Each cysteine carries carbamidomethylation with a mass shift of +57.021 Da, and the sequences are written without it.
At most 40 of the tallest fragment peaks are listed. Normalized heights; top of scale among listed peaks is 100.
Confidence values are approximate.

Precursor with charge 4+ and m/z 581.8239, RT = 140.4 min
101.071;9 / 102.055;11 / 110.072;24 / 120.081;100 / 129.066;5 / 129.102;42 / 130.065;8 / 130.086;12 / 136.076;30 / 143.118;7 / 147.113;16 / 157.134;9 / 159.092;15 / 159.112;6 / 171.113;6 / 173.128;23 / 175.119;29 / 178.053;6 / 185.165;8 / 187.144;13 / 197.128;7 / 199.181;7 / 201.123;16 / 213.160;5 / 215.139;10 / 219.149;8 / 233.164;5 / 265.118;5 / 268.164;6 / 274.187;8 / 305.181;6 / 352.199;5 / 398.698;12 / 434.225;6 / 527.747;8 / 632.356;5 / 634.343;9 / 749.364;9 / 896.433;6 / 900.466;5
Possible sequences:
1. TLHKAFKGSIFVVFDSIESAK (confidence 90%)
Modified residues: none
Chemical formula: C109H170N26O30
Monoisotopic mass: 2323.2576 Da
Error: +3.8 ppm
Matched intensity: 55%
Bonds covered: 8 of 20
Species: Homo sapiens
Fragment assignments:
- 102.055: imm. E
- 110.072: imm. H
- 120.081: imm. F
- 129.102: y1-H2O
- 130.086: y1-NH3
- 147.113: y1
- 187.144: a2
- 197.128: b2-H2O
- 201.123: y2-NH3
- 215.139: b2
- 305.181: y3
- 352.199: b3
- 434.225: y4
- 634.343: y6
- 749.364: y7
- 896.433: y8

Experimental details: The material is from Homo sapiens. The sample: material: peripheral blood mononuclear cells; treatment: inflammatory stimulation plus dexamethasone; extract: cytoplasmic proteins. The protein sample was treated with trypsin for digestion. Ion dissociation was performed by HCD.